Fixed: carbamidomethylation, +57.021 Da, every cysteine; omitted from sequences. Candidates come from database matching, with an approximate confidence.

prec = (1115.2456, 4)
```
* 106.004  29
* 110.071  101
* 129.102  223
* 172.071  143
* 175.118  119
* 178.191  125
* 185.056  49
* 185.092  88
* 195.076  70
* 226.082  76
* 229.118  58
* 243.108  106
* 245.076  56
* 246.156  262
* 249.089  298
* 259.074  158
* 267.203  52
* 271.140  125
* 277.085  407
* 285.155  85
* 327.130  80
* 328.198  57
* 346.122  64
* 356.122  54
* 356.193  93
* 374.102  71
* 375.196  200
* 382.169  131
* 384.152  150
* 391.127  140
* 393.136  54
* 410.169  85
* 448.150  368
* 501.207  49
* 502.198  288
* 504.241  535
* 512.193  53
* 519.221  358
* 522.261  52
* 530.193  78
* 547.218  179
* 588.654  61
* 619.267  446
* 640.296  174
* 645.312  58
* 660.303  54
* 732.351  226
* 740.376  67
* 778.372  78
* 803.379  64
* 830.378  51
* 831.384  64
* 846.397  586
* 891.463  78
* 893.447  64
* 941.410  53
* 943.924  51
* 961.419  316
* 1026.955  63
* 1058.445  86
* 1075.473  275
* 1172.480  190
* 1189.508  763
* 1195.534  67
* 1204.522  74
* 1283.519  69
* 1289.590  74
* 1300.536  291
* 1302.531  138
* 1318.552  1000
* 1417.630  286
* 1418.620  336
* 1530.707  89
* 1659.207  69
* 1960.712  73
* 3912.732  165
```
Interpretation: M[+15.9949]ENGVLGNALEGVHVEEEEGEKTEDESLVENNDNIDEEAR
How sure: 90%
Modified residues: oxidation on M1
Matched intensity: 72%
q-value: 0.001
Observed mass: 4456.953 Da
Residues the ladder does not order: M1-E2, G7-E19, G20-S27
Assigned peaks: 110.071 = imm(H), 172.071 = internal-NG, 175.118 = y1, 229.118 = internal-VE, 243.108 = internal-GNA, 245.076 = internal-ED, 246.156 = y2, 249.089 = a2, 259.074 = b2-H2O, 271.140 = internal-NGV, 277.085 = b2, 285.155 = internal-LGN, 327.130 = b3-CH4SO, 346.122 = internal-TED, 356.193 = internal-LGNA, 374.102 = b3-NH3, 375.196 = y3, 384.152 = b4-CH4SO, 391.127 = b3, 448.150 = b4, 504.241 = y4, 519.221 = a5, 530.193 = b5-NH3, 547.218 = b5, 619.267 = y5, 660.303 = b6, 732.351 = y6, 846.397 = y7, 961.419 = y8, 1026.955 = b19++, 1058.445 = y9-NH3, 1075.473 = y9, 1172.480 = y10-NH3, 1189.508 = y10, 1300.536 = y11-H2O, 1318.552 = y11, 1417.630 = y12, 1530.707 = y13

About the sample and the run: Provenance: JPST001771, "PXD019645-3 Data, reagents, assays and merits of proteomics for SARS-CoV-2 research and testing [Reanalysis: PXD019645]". Sample details: material: cells. Digested with trypsin. Instrument used: Orbitrap Fusion Lumos.